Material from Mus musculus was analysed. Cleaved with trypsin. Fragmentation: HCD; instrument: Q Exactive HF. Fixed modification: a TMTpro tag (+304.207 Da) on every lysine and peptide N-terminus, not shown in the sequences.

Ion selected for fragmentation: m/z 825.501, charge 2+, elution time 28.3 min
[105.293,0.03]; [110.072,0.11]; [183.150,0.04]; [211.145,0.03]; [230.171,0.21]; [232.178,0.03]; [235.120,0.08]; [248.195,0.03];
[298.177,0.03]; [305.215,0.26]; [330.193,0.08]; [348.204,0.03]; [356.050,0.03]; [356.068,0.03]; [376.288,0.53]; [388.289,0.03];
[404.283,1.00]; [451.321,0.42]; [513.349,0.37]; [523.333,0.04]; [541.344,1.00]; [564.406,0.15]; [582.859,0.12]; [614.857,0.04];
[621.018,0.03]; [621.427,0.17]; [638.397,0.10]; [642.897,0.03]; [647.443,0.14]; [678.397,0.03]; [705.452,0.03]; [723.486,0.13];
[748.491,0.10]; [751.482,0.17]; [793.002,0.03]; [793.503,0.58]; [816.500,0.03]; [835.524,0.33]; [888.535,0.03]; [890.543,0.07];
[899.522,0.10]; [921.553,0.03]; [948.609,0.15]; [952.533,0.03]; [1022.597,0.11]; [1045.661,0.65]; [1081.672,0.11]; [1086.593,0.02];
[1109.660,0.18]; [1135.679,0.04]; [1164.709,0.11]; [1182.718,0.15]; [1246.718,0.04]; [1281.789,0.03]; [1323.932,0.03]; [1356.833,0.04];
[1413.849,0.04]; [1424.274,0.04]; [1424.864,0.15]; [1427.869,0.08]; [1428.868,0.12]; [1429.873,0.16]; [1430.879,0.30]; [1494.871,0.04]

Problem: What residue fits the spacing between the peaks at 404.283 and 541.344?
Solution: Observed 137.061, residue mass 137.059, matched to histidine (H).

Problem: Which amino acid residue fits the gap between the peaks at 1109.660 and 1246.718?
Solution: Delta = 137.058; match: histidine (H) (residue mass 137.059).

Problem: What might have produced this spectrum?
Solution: VHPISTM[Oxidation]IK (very high)

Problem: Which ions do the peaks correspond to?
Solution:
mz,ion
541.344,b2+
404.283,b1+
1045.661,y7-CH4SO+
793.503,parent-CH4SO++
376.288,a1+
451.321,y1+
513.349,a2+
835.524,y5-CH4SO+
305.215,intact tag
1109.660,y7+
751.482,b4+
1182.718,y8-CH4SO+
564.406,y2+
948.609,y6-CH4SO+
647.443,y3-CH4SO+
723.486,a4+
1022.597,b7-CH4SO+
110.072,immonium H
748.491,y4-CH4SO+
899.522,y5+
638.397,b3+
235.120,internal-HP
614.857,y8-H2O++
523.333,b2-H2O+
1135.679,b8-CH4SO+
183.150,internal-PI-CO
1246.718,y8+
921.553,b6-H2O+
816.500,parent-H2O++
298.177,internal-PIS
348.204,internal-HPI
211.145,internal-PI
1086.593,b7+

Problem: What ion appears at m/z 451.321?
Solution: Ion y1+ is the peak at m/z 451.321: the last residue (K), charge 1+.

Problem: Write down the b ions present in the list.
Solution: b1, b2, b3, b4 and b7.

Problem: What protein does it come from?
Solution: L-lactate dehydrogenase A chain (Ldha, P06151), residues 270 to 278.

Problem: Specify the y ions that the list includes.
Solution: y1, y2, y5, y7 and y8.